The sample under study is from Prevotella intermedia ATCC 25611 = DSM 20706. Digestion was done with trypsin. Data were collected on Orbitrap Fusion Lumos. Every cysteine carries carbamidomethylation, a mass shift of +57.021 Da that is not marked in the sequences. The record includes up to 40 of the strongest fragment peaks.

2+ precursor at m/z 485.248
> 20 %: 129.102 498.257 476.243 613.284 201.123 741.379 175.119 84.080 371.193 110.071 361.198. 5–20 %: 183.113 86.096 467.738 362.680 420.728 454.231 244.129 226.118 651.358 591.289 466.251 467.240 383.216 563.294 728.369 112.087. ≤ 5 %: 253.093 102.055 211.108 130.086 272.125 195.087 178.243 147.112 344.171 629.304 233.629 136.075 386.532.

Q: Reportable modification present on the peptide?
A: Negative.

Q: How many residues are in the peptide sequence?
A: Number of residues: 7.

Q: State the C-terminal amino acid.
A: Arginine [R].

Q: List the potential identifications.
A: EVKDHWR, confident, 99%

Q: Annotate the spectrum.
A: y1 = 175.12, y2 = 361.20, y3 = 498.26, y4 = 613.28, y5 = 741.38, y5(2+) = 371.19, y6(2+) = 420.73, y2-NH3 = 344.17, y5-NH3(2+) = 362.68, b2-H2O = 211.11, b4-H2O = 454.23, b5-H2O = 591.29, a1 = 102.06, a2 = 201.12, p-H2O(2+) = 476.24, internal KD = 244.13, internal DH = 253.09, K-NH3 immonium = 84.08, H immonium = 110.07, R-NH3 immonium = 112.09